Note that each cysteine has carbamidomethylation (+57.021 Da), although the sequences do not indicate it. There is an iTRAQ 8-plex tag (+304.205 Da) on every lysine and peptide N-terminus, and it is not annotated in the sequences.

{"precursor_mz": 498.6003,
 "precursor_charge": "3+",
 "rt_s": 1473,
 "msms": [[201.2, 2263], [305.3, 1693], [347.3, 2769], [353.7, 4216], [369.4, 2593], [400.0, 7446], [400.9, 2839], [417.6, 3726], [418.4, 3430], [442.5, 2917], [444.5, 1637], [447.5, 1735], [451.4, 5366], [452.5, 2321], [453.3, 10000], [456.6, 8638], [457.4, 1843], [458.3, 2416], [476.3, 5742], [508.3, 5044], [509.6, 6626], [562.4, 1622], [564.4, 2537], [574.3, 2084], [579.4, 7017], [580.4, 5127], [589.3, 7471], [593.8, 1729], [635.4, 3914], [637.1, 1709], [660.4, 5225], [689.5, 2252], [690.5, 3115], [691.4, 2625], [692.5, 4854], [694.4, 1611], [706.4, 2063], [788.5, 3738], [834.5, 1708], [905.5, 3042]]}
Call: SNEAQAIETAR (confidence 99%)
Formula: C54[13C]7H104N19[15N]O23 | Calculated mass: 1492.7788 Da | Error: +0.2 ppm | Matched intensity: 39% | Bonds covered: 6 of 10 | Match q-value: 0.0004
Ion assignments:
y3 347.3
b5 2+ 417.6
b6-H2O 2+ 444.5
b6 2+ 453.3
y4-H2O 458.3
y4 476.3
b8 2+ 574.3
y5 589.3
b3 635.4
y6 or b10 2+ 660.4
b4-NH3 689.5
b4 706.4
y7 788.5
b5 834.5
b6 905.5

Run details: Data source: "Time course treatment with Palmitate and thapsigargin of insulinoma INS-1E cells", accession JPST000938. The specimen is from Rattus rattus. Enzyme: trypsin. Which instrument and fragmentation? LTQ Orbitrap Velos and CID. Fragments were measured at unit resolution, so match them within 0.5 m/z.